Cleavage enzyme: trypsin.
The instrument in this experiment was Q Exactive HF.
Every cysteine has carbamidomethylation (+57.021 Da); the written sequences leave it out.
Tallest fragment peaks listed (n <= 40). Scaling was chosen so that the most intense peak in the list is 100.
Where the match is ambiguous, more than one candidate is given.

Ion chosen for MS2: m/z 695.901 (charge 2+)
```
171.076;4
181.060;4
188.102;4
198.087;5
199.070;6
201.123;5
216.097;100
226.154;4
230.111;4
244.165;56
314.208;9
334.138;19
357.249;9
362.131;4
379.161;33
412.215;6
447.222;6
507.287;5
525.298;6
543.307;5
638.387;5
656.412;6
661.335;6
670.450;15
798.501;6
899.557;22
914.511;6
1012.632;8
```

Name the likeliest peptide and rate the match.
1) TNYLTQSLLLPK | 99%

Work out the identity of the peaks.
y2 at 244.165, y3 at 357.249, y6 at 670.450, y7 at 798.501, y8 at 899.557, y9 at 1012.632, b2 at 216.097, b3 at 379.161, y2-H2O at 226.154, b2-H2O at 198.087, b2-NH3 at 199.070, b3-NH3 at 362.131, a2 at 188.102, int(SL) at 201.123, int(TQ) at 230.111, int(SLL) at 314.208